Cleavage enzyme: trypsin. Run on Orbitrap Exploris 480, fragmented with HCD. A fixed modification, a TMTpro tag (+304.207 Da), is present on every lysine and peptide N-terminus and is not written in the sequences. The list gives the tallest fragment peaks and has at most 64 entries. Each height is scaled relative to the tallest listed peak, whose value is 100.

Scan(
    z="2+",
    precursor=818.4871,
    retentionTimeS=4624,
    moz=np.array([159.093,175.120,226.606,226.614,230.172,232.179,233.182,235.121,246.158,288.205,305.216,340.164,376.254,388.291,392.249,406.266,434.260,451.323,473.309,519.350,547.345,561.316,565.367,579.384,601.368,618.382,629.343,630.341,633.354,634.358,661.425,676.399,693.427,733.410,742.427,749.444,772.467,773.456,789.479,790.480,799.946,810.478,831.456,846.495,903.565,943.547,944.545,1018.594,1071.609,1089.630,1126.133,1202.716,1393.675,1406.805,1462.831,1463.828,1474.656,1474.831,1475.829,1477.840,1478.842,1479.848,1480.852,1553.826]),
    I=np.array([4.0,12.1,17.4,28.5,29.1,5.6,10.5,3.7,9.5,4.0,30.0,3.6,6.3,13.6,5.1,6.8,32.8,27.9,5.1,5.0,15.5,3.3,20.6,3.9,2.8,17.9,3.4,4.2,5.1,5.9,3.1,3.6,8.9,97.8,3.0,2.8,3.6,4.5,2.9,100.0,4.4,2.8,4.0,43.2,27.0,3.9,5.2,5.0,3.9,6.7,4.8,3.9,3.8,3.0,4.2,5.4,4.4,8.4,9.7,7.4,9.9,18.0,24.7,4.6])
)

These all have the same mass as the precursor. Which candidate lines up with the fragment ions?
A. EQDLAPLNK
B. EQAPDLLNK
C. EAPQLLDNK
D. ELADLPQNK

D fits best. b and y ions matched to peaks: 5 for A, 6 for B, 5 for C and 15 for D.

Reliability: 99%
Assignments: 305.216 [intact tag]; 340.164 [internal PQN]; 406.266 [a1]; 434.260 [b1]; 451.323 [y1]; 519.350 [a2]; 547.345 [b2]; 565.367 [y2]; 618.382 [b3]; 676.399 [y3-NH3]; 693.427 [y3]; 733.410 [b4]; 772.467 [y4-H2O]; 773.456 [y4-NH3]; 790.480 [y4]; 846.495 [b5]; 903.565 [y5]; 943.547 [b6]; 1018.594 [y6]; 1071.609 [b7]; 1089.630 [y7]; 1202.716 [y8]